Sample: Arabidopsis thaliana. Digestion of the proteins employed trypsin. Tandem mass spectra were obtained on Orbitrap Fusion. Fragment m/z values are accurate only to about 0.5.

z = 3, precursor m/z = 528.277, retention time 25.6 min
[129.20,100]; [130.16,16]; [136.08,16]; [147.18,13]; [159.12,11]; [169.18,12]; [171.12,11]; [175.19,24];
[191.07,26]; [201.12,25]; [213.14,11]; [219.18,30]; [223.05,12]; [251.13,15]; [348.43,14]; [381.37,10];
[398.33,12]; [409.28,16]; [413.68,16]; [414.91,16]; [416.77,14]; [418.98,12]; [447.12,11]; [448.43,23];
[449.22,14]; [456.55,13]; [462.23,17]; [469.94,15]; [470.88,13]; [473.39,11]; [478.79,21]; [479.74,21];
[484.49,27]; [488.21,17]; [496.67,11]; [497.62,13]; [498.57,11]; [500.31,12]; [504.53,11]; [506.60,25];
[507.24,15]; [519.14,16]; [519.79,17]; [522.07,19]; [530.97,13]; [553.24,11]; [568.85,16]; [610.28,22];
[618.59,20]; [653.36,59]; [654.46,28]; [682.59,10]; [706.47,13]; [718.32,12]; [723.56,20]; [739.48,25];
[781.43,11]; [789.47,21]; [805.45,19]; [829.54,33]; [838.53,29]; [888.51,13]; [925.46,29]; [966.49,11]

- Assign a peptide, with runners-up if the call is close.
  M(ox)AEVAVNAKPFPHR, 0.99

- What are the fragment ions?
  175.19 is y1 | 191.07 is a2 | 201.12 is b2-H2O | 219.18 is b2 | 409.28 is y3 | 447.12 is b4 | 500.31 is b5-H2O | 568.85 is y10++ | 618.59 is y11++ | 653.36 is y5 | 654.46 is y5 M+1 | 781.43 is y6 | 966.49 is y8

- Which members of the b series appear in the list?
  b2 and b4.

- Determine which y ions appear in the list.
  y1, y3, y5, y6, y8, y10 and y11.